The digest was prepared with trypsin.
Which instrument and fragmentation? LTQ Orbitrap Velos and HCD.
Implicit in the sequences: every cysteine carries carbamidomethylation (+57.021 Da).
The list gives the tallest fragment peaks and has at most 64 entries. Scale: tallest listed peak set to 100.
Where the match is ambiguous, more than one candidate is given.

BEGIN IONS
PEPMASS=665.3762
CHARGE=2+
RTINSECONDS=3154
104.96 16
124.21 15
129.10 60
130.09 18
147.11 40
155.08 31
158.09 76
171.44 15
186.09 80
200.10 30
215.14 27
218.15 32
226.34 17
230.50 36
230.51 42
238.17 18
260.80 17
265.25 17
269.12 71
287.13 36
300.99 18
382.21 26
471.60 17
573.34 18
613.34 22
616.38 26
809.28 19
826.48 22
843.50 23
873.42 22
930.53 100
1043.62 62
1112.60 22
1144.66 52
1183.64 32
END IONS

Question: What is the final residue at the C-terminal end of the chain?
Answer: Lysine (K)

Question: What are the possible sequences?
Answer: NATLSQVLREAK
Match confidence: 99%
Close rivals: -

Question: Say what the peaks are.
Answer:
930.53,y8
186.09,b2
158.09,a2
269.12,b3-H2O
1043.62,y9
129.10,y1-H2O
1144.66,y10
147.11,y1
287.13,b3
218.15,y2
1183.64,b11
215.14,int(TL)
382.21,b4-H2O
616.38,y5
843.50,y7
826.48,y7-NH3
1112.60,b10
130.09,y1-NH3

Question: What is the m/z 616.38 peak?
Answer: mz=616.38; ion=y5; description=the last 5 residues (LREAK), charge 1+

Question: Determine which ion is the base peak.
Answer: Identity of m/z 930.53: y8 - the last 8 residues (SQVLREAK), charge 1+.